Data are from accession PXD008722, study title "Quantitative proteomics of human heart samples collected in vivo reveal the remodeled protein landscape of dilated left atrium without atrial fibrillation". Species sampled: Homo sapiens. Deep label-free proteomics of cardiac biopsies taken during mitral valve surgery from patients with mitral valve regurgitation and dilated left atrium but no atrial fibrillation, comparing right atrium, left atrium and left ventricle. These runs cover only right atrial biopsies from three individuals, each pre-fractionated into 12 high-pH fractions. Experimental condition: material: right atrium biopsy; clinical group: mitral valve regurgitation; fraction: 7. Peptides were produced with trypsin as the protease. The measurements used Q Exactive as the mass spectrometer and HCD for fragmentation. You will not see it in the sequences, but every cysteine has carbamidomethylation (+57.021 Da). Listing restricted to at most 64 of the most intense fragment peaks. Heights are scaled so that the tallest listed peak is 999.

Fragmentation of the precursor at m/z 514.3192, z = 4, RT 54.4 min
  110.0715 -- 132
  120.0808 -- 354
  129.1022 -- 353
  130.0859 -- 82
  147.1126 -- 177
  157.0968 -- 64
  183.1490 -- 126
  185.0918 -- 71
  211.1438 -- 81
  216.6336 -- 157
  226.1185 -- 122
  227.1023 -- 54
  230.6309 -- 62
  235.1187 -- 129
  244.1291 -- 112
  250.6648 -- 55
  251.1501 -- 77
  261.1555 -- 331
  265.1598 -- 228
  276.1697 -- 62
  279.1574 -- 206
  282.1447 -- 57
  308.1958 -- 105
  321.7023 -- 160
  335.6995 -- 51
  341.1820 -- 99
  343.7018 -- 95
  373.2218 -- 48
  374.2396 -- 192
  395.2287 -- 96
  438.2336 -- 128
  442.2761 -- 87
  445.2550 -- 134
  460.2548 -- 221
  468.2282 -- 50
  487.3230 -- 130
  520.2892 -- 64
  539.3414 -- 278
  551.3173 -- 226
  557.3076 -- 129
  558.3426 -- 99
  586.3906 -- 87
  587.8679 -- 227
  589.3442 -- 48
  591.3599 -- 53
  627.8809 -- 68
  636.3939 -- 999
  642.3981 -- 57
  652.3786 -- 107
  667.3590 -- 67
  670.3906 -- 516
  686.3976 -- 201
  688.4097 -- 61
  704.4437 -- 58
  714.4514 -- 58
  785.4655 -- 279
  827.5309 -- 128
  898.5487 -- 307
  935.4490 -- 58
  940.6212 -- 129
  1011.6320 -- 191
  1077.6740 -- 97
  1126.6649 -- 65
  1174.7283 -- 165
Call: FKSPPILPPHLLQVILNK, probability 0.99
Mods: none | Chemical formula: C100H164N24O22 | Monoisotopic mass: 2053.2452 Da | Precursor mass error: +1.2 ppm | Cleavages seen: 15 of 17 | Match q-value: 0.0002 | Taxon: Homo sapiens | Observed mass: 2053.248 Da
Matched peaks:
  110.0715 -- 132 = H immonium
  120.0808 -- 354 = F immonium
  129.1022 -- 353 = y1-H2O
  130.0859 -- 82 = y1-NH3
  147.1126 -- 177 = y1
  157.0968 -- 64 = int. SP-CO
  183.1490 -- 126 = int. PI-CO
  185.0918 -- 71 = int. SP
  211.1438 -- 81 = int. PI
  216.6336 -- 157 = ?
  226.1185 -- 122 = ?
  227.1023 -- 54 = ?
  230.6309 -- 62 = b4^2
  235.1187 -- 129 = int. PH
  244.1291 -- 112 = y2-NH3
  250.6648 -- 55 = ?
  251.1501 -- 77 = int. HL
  261.1555 -- 331 = y2
  265.1598 -- 228 = ?
  276.1697 -- 62 = b2
  279.1574 -- 206 = b5^2
  282.1447 -- 57 = int. SPP
  308.1958 -- 105 = int. PPI
  321.7023 -- 160 = ?
  335.6995 -- 51 = b6^2
  341.1820 -- 99 = ?
  343.7018 -- 95 = ?
  373.2218 -- 48 = ?
  374.2396 -- 192 = y3
  395.2287 -- 96 = int. SPPI
  438.2336 -- 128 = ?
  442.2761 -- 87 = ?
  445.2550 -- 134 = int. LPPH
  460.2548 -- 221 = b4
  468.2282 -- 50 = ?
  487.3230 -- 130 = y4
  520.2892 -- 64 = ?
  539.3414 -- 278 = y9^2
  551.3173 -- 226 = ?
  557.3076 -- 129 = b5
  558.3426 -- 99 = int. PPHLL
  586.3906 -- 87 = y5
  587.8679 -- 227 = y10^2
  589.3442 -- 48 = int. PHLLQ
  591.3599 -- 53 = ?
  627.8809 -- 68 = y11-NH3^2
  636.3939 -- 999 = y11^2
  642.3981 -- 57 = a6
  652.3786 -- 107 = b6-H2O
  667.3590 -- 67 = ?
  670.3906 -- 516 = b6
  686.3976 -- 201 = int. PPHLLQ
  688.4097 -- 61 = int. PHLLQV
  704.4437 -- 58 = ?
  714.4514 -- 58 = y6
  785.4655 -- 279 = ?
  827.5309 -- 128 = y7
  898.5487 -- 307 = ?
  935.4490 -- 58 = ?
  940.6212 -- 129 = y8
  1011.6320 -- 191 = ?
  1077.6740 -- 97 = y9
  1126.6649 -- 65 = ?
  1174.7283 -- 165 = y10